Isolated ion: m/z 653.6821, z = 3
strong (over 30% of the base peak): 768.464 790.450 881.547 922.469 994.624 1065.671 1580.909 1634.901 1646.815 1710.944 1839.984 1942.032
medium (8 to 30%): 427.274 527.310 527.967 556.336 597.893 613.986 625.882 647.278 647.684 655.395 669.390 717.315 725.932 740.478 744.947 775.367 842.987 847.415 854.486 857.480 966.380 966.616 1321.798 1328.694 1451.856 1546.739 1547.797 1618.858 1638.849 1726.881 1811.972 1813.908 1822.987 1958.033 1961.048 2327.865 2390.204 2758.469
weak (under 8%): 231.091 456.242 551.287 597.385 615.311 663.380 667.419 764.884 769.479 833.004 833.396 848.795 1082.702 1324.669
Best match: [Acetyl]-ASKRALVILAKGAEEMET
Reliability: 0.90
Alternatives: none found
Calculated mass: 1958.0507 Da; Precursor mass error: -13.4 ppm; Bonds covered: 11 of 17; Taxon: Mus musculus; Residues whose order the peaks leave open: A1-L6, G12-A13
Ion assignments: 231.09 (y2-H2O); 597.39 (b11(2+)); 647.68 (precursor-H2O(3+)); 669.39 (b6); 725.93 (b14(2+)); 768.46 (b7); 790.45 (b15(2+)); 881.55 (b8); 994.62 (b9); 1065.67 (b10); 1321.80 (b13); 1710.94 (b16); 1839.98 (b17)

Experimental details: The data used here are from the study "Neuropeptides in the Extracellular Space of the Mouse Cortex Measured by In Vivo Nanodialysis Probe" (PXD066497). The material is from Mus musculus. Neuropeptides in the extracellular space of mouse primary somatosensory cortex were sampled in vivo with a membrane-free silicon nanodialysis probe and analysed by LC-MS (DDA-PASEF discovery, PRM-PASEF targeted). Somatosensory cortex tissue extracts were analysed by DDA to build a spectral library and to compare peptides with local mRNA expression. The experiment did not involve protease digestion of the sample. Instrument for these spectra: timsTOF Pro.